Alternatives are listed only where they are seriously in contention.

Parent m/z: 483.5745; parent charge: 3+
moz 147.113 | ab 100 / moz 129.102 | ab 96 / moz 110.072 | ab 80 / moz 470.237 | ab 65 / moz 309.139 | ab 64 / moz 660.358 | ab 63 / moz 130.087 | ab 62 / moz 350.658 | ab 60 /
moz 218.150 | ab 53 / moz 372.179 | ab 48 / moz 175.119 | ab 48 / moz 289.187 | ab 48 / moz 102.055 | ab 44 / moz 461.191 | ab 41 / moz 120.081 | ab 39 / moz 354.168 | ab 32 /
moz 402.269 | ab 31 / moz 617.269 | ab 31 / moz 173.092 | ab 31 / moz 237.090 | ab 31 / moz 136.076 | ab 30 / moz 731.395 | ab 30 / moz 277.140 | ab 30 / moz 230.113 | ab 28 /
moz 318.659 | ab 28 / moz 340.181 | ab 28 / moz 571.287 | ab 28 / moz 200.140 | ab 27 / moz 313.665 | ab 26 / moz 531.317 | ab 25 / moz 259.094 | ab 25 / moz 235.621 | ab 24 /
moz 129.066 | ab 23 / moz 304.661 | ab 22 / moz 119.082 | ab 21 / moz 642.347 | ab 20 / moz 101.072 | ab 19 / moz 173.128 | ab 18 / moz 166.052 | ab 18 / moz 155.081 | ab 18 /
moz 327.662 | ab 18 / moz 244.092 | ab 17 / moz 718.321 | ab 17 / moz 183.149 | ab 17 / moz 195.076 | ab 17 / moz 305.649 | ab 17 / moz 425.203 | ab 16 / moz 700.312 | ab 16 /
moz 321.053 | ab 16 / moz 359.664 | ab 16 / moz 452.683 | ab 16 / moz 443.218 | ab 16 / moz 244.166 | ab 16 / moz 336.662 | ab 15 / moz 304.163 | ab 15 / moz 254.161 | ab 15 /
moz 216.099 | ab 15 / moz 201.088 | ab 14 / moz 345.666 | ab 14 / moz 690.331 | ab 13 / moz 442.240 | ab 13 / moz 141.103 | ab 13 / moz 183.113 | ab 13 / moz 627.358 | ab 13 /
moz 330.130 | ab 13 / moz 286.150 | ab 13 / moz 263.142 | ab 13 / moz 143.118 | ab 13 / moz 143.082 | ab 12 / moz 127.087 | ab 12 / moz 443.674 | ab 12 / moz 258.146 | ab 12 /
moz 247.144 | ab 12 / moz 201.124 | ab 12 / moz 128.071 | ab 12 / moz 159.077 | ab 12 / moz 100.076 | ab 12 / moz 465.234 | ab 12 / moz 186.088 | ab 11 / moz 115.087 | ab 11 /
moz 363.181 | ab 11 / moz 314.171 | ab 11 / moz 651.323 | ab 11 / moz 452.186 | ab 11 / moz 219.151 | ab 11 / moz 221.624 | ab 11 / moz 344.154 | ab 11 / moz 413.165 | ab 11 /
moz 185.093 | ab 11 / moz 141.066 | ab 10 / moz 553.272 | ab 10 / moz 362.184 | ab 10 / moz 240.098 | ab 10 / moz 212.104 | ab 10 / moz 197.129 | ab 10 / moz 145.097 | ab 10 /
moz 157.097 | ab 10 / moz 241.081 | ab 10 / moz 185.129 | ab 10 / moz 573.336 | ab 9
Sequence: PRSEM[Oxidation]TAEELAAK
Confidence in the match: 0.99
Modified residues: oxidation on M5
Formula: C59H101N17O23S
Monoisotopic mass: 1447.6977 Da
Share of listed intensity explained: 45%
Bonds covered: 10 of 12
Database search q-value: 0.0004
Protein's organism: Caenorhabditis elegans
Order not shown by the fragments: P1-R2, S3-E4
Ion assignments: 147.113 y1, 218.150 y2, 289.187 y3, 145.097 y3 2+, 402.269 y4, 531.317 y5, 660.358 y6, 731.395 y7, 254.161 b2, 470.237 b4, 235.621 b4 2+, 617.269 b5, 309.139 b5 2+, 718.321 b6, 359.664 b6 2+, 129.102 y1-H2O, 130.087 y1-NH3, 200.140 y2-H2O, 201.124 y2-NH3, 642.347 y6-H2O, 553.272 b5-CH4SO, 700.312 b6-H2O, 350.658 b6-H2O 2+, 442.240 a4, 314.171 int(ELA), 330.130 int(AEE), 354.168 int(EEL-H2O), 372.179 int(EEL), 102.055 E immonium

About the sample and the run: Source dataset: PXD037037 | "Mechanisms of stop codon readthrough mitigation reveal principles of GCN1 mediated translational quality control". The study covers Caenorhabditis elegans and Homo sapiens. Digestion of the proteins employed trypsin. Run on Q Exactive HF, fragmented with HCD.